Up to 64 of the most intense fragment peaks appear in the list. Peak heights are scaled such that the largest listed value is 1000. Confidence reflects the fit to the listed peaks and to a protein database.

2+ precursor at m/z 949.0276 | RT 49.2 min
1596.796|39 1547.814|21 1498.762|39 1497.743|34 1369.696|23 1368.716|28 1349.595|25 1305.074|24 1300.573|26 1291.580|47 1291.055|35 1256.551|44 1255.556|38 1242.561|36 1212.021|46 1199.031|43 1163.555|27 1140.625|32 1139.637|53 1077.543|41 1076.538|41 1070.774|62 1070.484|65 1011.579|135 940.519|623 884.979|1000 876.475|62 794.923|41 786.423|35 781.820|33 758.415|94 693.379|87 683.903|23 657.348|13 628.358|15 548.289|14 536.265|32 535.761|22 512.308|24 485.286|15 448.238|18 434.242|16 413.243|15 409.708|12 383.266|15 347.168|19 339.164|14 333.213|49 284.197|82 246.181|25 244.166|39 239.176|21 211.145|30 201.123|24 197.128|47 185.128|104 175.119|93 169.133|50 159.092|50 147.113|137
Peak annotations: y1 147.113, imm. W 159.092, b2 185.128, b3 284.197, b4 383.266, y3 434.242, b5 512.308, y4 548.289, y11^2+ 693.379, y6 758.415, parent-NH3^2+ 940.519, y8 1011.579, b10 1139.637, y11-NH3 1368.716, y12-NH3 1497.743
Best hit: ALVVEMSRPRPLNTWK, probability 99%
Matched intensity: 37%
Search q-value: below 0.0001

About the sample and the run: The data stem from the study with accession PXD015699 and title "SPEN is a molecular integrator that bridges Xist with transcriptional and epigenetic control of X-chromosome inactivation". Source species: Mus musculus. Sample conditions: material: nuclear extract; extract: GFP-trap immunoprecipitate. Digestion of the proteins employed trypsin. For these measurements the instrument was Q Exactive HF-X and fragmentation was done by HCD.